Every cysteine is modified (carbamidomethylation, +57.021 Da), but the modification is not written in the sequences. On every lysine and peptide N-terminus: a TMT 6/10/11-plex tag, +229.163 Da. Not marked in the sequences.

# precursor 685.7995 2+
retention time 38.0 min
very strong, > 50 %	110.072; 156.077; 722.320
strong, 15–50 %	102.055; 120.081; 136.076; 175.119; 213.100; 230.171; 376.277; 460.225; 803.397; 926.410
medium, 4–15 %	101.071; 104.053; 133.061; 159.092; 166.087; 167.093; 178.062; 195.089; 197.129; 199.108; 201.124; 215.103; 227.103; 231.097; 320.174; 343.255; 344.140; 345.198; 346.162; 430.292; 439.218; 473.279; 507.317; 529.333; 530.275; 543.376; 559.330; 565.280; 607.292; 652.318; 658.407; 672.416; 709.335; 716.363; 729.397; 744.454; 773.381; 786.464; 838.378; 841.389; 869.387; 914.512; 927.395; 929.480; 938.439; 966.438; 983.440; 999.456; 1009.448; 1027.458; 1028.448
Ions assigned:
* 104.053 = imm. M
* 110.072 = imm. H
* 120.081 = imm. F
* 156.077 = y1+
* 195.089 = y2-H2O+
* 213.100 = y2+
* 230.171 = intact tag
* 344.140 = y3+
* 345.198 = b1+
* 460.225 = b2+
* 607.292 = b3+
* 722.320 = b4+
* 841.389 = a5+
* 869.387 = b5+
* 926.410 = b6+
* 1009.448 = b7-H2O+
* 1027.458 = b7+
Possible sequences:
* DDFDFGTMGH - firm, 99%
Modifications: only the fixed ones
Calculated monoisotopic mass: 1369.5812 Da
Neutral mass: 1369.584 Da
Peptide ends: one end was not made by the enzyme

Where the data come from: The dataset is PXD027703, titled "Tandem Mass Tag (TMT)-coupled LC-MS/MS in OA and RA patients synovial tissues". Species: Homo sapiens. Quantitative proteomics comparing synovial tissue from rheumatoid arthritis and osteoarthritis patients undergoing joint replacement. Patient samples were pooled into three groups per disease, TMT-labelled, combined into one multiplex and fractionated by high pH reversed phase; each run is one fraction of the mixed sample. Experimental condition: run type: fraction series; material: synovial tissue; mixed groups: rheumatoid arthritis pools and osteoarthritis pools; extract: high pH reversed-phase peptide fraction. Enzyme used for proteolysis: trypsin. The mass spectrometer used was Q Exactive, with HCD as the fragmentation method.